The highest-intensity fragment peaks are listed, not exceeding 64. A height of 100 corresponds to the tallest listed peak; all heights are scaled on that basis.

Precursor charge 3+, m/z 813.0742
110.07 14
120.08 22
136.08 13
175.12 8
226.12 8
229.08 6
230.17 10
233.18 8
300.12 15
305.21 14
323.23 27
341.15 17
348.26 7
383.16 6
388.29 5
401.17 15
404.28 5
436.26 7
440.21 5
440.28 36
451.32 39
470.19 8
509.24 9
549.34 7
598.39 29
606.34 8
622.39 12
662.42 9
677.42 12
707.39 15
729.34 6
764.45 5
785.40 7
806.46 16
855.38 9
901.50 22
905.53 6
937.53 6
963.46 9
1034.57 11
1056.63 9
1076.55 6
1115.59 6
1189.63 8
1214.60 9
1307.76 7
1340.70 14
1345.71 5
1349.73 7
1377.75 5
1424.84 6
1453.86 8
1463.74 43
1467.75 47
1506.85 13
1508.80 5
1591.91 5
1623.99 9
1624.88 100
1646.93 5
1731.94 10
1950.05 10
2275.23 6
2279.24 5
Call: (+42.01)-ADATSQLEAPAPQDVSSEFK(+304.21) (99%)
Modifications: acetylation on the N-terminus and a TMTpro tag on K20
Molecular formula: C99[13C]7H166N24[15N]2O39
Calculated monoisotopic mass: 2436.1981 Da
Mass error: +1.1 ppm
Explained intensity: 28%
Bonds covered: 10 of 19
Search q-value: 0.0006
Species: Rattus norvegicus
Observed mass: 2436.201 Da
Stretches of unproven order: A1-D2, S5-L7, E8-A9, P10-A11, P12-Q13, D14-V15, S16-E18
Peak annotations: 451.32 [y1] | 598.39 [y2] | 901.50 [y5] | 120.08 [imm F] | 341.15 [int(PQD)] | 401.17 [b4] | 300.12 [b3] | 1340.70 [y9] | 305.21 [whole tag] | 509.24 [int(PAPQD)] | 470.19 [b5-H2O] | 729.34 [b7] | 1115.59 [y7] | 383.16 [b4-H2O] | 229.08 [b2] | 440.21 [int(PQDV)] | 1508.80 [y11]

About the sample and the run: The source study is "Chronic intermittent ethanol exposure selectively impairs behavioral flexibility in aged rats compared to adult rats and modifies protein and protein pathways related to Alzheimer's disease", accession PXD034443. The specimen is from Rattus norvegicus. Conditions of this sample: material: hippocampus; time: aged (70 weeks old at start); tmt mix: ethanol gavage and water gavage rats; fraction: 7. Peptides were generated by digestion with trypsin. Data acquired on Q Exactive HF.